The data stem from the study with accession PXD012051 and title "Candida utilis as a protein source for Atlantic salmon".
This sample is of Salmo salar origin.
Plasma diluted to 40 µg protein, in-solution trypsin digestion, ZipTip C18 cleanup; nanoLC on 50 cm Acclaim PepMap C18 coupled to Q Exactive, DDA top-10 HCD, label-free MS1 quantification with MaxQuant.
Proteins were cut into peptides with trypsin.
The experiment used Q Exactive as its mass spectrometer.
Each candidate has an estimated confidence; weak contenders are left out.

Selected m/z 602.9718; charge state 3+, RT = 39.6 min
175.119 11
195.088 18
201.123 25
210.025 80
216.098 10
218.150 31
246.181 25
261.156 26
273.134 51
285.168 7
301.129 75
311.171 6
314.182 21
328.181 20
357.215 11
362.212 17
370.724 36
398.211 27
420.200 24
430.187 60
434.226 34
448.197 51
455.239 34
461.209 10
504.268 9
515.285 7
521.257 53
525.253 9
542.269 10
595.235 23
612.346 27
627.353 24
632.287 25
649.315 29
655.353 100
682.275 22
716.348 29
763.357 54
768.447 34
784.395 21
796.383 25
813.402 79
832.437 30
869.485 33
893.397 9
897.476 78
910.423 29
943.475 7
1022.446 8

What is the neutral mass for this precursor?
1805.894 Da, obtained as 3 × (m/z − 1.00728).

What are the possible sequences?
LQRQELEFNQSSEAK (prob. 99%)

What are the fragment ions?
  201.123 y2-NH3
  218.150 y2
  328.181 b5++
  434.226 y4
  521.257 y5
  542.269 QRQE internal
  632.287 y6-NH3
  649.315 y6
  655.353 b5
  763.357 y7
  768.447 b6
  869.485 a7
  893.397 y8-NH3
  897.476 b7
  910.423 y8
  1022.446 y9-NH3

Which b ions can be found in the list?
b5, b6 and b7.

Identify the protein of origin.
Leucine-rich repeat-containing protein DDB_G0290503 isoform X1 (LOC106569441, A0ABM3CUI0), residues 922 to 936.